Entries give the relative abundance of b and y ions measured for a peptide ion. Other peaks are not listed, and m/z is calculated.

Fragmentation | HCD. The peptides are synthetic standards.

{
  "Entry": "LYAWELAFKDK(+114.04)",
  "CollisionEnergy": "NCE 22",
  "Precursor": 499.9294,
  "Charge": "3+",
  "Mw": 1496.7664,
  "moz": [277.155, 326.177, 348.192, 361.695, 418.237, 504.278, 575.798, 611.317, 651.346, 663.314, 692.848, 722.383, 776.398, 835.467, 847.435, 964.510],
  "rel": [32, 21, 7, 19, 10, 35, 16, 58, 100, 48, 32, 64, 40, 17, 14, 17],
  "annotation": ["b2", "y4(2+)", "b3", "y5(2+)", "y6(2+)", "y3", "y8(2+)", "y9(2+)", "y4", "b5", "y10(2+)", "y5", "b6", "y6", "b7", "y7"]
}

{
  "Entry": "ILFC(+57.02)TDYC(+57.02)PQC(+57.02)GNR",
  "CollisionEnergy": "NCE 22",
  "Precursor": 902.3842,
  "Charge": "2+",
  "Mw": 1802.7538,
  "moz": [175.119, 227.175, 289.162, 346.183, 374.244, 506.214, 534.274, 634.273, 635.322, 715.766, 731.325, 750.349, 789.300, 845.842, 891.356, 913.412, 1054.419, 1073.443, 1169.446, 1270.494, 1298.554, 1430.525, 1458.585, 1577.593, 1629.649],
  "rel": [5, 26, 2, 12, 12, 15, 6, 3, 4, 23, 100, 11, 81, 10, 56, 13, 26, 24, 30, 38, 7, 28, 5, 18, 1],
  "annotation": ["y1", "b2", "y2", "y3", "b3", "y4", "b4", "y5", "b5", "y11(2+)", "y6", "b6", "y12(2+)", "y13(2+)", "y7", "b7", "y8", "b8", "y9", "y10", "b10", "y11", "b11", "y12", "b13"]
}

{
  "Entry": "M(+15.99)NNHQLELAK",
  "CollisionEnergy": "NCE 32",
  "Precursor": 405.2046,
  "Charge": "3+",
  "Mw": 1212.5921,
  "moz": [147.113, 166.121, 218.150, 257.097, 262.086, 287.184, 321.127, 331.234, 376.129, 377.669, 419.743, 460.277, 476.764, 513.187, 533.786, 573.361, 641.246, 701.419, 754.330, 838.478, 883.373],
  "rel": [100, 3, 87, 4, 7, 1, 8, 58, 12, 3, 18, 44, 9, 9, 5, 35, 7, 18, 4, 4, 9],
  "annotation": ["y1", "y3(2+)", "y2", "b4(2+)", "b2", "y5(2+)", "b5(2+)", "y3", "b3", "b6(2+)", "y7(2+)", "y4", "y8(2+)", "b4", "y9(2+)", "y5", "b5", "y6", "b6", "y7", "b7"]
}

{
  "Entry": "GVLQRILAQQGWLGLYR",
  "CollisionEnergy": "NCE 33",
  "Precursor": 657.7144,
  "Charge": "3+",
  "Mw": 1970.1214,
  "moz": [157.097, 175.119, 270.181, 277.674, 334.216, 338.182, 390.758, 426.277, 451.266, 490.306, 508.288, 554.341, 582.846, 621.372, 667.425, 675.886, 732.428, 760.938, 780.509, 787.452, 807.451, 851.546, 864.473, 908.023, 979.605, 992.531, 1107.663, 1120.590, 1164.685, 1191.627, 1304.711, 1350.764],
  "rel": [11, 16, 5, 2, 3, 12, 1, 3, 8, 3, 100, 21, 7, 83, 22, 3, 2, 1, 41, 10, 33, 42, 98, 39, 28, 36, 6, 8, 21, 12, 1, 3],
  "annotation": ["b2", "y1", "b3", "b5(2+)", "b6(2+)", "y2", "b7(2+)", "b8(2+)", "y3", "b9(2+)", "y4", "b5", "b11(2+)", "y5", "b6", "b12(2+)", "b13(2+)", "b14(2+)", "b7", "y13(2+)", "y6", "b8", "y7", "y15(2+)", "b9", "y8", "b10", "y9", "b11", "y10", "y11", "b12"]
}

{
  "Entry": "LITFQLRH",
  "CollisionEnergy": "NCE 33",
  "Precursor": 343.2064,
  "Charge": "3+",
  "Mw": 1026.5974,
  "moz": [156.077, 227.175, 277.164, 312.178, 350.698, 401.222, 425.262, 553.320, 700.389, 801.437],
  "rel": [63, 5, 2, 17, 13, 6, 52, 100, 39, 24],
  "annotation": ["y1", "b2", "y4(2+)", "y2", "y5(2+)", "y6(2+)", "y3", "y4", "y5", "y6"]
}

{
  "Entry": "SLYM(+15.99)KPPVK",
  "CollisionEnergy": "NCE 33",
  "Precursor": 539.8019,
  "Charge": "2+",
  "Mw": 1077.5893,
  "moz": [147.113, 201.123, 246.181, 343.234, 358.212, 364.187, 368.689, 417.215, 439.744, 440.287, 496.286, 511.222, 568.382, 639.317, 715.417, 736.370, 878.480, 932.491],
  "rel": [24, 33, 3, 12, 6, 15, 3, 3, 42, 100, 6, 5, 35, 2, 32, 3, 48, 3],
  "annotation": ["y1", "b2", "y2", "y3", "y6(2+)", "b3", "b6(2+)", "b7(2+)", "y7(2+)", "y4", "y8(2+)", "b4", "y5", "b5", "y6", "b6", "y7", "b8"]
}

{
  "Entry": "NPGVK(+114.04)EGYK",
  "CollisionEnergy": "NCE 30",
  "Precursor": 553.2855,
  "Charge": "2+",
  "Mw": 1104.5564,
  "moz": [147.113, 212.103, 269.124, 310.176, 367.198, 368.193, 447.738, 496.264, 738.378, 739.373, 837.446, 894.468, 959.458, 991.521],
  "rel": [8, 8, 4, 2, 5, 3, 4, 100, 16, 6, 9, 19, 2, 8],
  "annotation": ["y1", "b2", "b3", "y2", "y3", "b4", "y7(2+)", "y8(2+)", "y5", "b6", "y6", "y7", "b8", "y8"]
}

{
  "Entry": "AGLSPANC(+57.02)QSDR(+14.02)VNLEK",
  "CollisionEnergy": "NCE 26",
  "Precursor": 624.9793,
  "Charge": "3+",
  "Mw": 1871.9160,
  "moz": [129.066, 242.150, 329.182, 631.812, 688.833, 724.352, 772.878, 816.394, 863.912, 872.936, 901.447],
  "rel": [1, 7, 10, 1, 4, 6, 100, 46, 1, 4, 5],
  "annotation": ["b2", "b3", "b4", "y10(2+)", "y11(2+)", "y12(2+)", "y13(2+)", "y14(2+)", "b16(2+)", "y15(2+)", "y16(2+)"]
}

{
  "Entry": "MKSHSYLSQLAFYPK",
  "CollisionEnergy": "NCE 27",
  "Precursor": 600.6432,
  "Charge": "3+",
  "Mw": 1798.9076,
  "moz": [147.113, 244.166, 260.143, 367.668, 369.713, 407.229, 424.210, 433.742, 467.726, 477.258, 484.234, 531.755, 554.297, 571.266, 588.298, 623.816, 625.334, 697.350, 734.329, 738.419, 770.893, 778.882, 834.941, 847.413, 866.477, 934.445, 953.509, 1062.504, 1066.593],
  "rel": [13, 100, 5, 11, 5, 24, 47, 5, 24, 5, 5, 47, 34, 5, 39, 16, 89, 11, 11, 79, 11, 5, 11, 16, 24, 8, 37, 13, 5],
  "annotation": ["y1", "y2", "b2", "b6(2+)", "y6(2+)", "y3", "b7(2+)", "y7(2+)", "b8(2+)", "y8(2+)", "b4", "b9(2+)", "y4", "b5", "b10(2+)", "b11(2+)", "y5", "b12(2+)", "b6", "y6", "y13(2+)", "b13(2+)", "y14(2+)", "b7", "y7", "b8", "y8", "b9", "y9"]
}

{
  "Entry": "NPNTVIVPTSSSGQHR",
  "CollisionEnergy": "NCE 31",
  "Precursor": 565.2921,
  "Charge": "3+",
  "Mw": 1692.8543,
  "moz": [175.119, 212.103, 249.133, 292.649, 312.178, 326.146, 336.165, 379.681, 427.194, 430.204, 440.236, 478.731, 497.258, 526.262, 528.265, 584.290, 584.807, 634.341, 639.346, 671.322, 684.865, 738.414, 758.354, 859.402, 956.454, 1055.523, 1168.607],
  "rel": [10, 21, 1, 6, 5, 3, 7, 9, 9, 5, 3, 100, 16, 16, 18, 32, 4, 2, 26, 36, 1, 15, 48, 27, 65, 5, 2],
  "annotation": ["y1", "b2", "y4(2+)", "y5(2+)", "y2", "b3", "y6(2+)", "y7(2+)", "b4", "y8(2+)", "y3", "y9(2+)", "y4", "b5", "y10(2+)", "y5", "y11(2+)", "y12(2+)", "b6", "y6", "y13(2+)", "b7", "y7", "y8", "y9", "y10", "y11"]
}

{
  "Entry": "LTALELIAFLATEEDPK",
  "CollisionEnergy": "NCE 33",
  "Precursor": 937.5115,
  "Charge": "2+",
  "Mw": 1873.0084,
  "moz": [147.113, 215.139, 244.166, 286.176, 359.193, 399.260, 488.235, 528.303, 617.278, 641.387, 718.325, 789.362, 825.508, 902.447, 972.576, 1049.515, 1120.552, 1233.636, 1346.720, 1475.763],
  "rel": [13, 12, 100, 19, 11, 11, 16, 37, 3, 30, 27, 45, 12, 32, 5, 55, 82, 40, 18, 11],
  "annotation": ["y1", "b2", "y2", "b3", "y3", "b4", "y4", "b5", "y5", "b6", "y6", "y7", "b8", "y8", "b9", "y9", "y10", "y11", "y12", "y13"]
}

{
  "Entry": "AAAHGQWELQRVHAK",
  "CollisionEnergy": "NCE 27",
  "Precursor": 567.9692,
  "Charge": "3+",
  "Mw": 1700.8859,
  "moz": [143.081, 147.113, 218.150, 351.178, 426.264, 624.815, 647.854, 674.349, 676.365, 742.879, 744.895, 778.397, 780.413],
  "rel": [13, 13, 13, 13, 13, 7, 7, 13, 100, 40, 53, 20, 40],
  "annotation": ["b2", "y1", "y2", "b4", "y7(2+)", "b11(2+)", "y10(2+)", "b12(2+)", "y11(2+)", "b13(2+)", "y12(2+)", "b14(2+)", "y13(2+)"]
}

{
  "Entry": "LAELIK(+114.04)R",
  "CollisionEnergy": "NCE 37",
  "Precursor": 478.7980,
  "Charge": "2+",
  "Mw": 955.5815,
  "moz": [175.119, 185.128, 314.171, 417.257, 422.256, 427.255, 530.341, 643.425, 772.468, 843.505],
  "rel": [48, 51, 24, 36, 3, 4, 55, 71, 100, 97],
  "annotation": ["y1", "b2", "b3", "y2", "y6(2+)", "b4", "y3", "y4", "y5", "y6"]
}

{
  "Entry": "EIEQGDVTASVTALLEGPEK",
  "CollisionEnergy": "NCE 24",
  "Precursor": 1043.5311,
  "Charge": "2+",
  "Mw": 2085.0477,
  "moz": [147.113, 243.134, 372.177, 373.208, 430.230, 500.235, 557.257, 559.272, 672.284, 672.356, 771.352, 785.440, 856.477, 857.947, 872.400, 922.468, 943.437, 957.525, 1030.469, 1056.594, 1143.626, 1214.663, 1301.622, 1315.710, 1414.779, 1527.790, 1529.806, 1586.827, 1714.886, 1843.928],
  "rel": [2, 8, 8, 7, 32, 10, 5, 21, 15, 24, 26, 14, 14, 18, 11, 17, 9, 43, 4, 19, 57, 51, 2, 100, 20, 2, 15, 35, 5, 3],
  "annotation": ["y1", "b2", "b3", "y3", "y4", "b4", "b5", "y5", "b6", "y6", "b7", "y7", "y8", "y17(2+)", "b8", "y18(2+)", "b9", "y9", "b10", "y10", "y11", "y12", "b13", "y13", "y14", "b15", "y15", "y16", "y17", "y18"]
}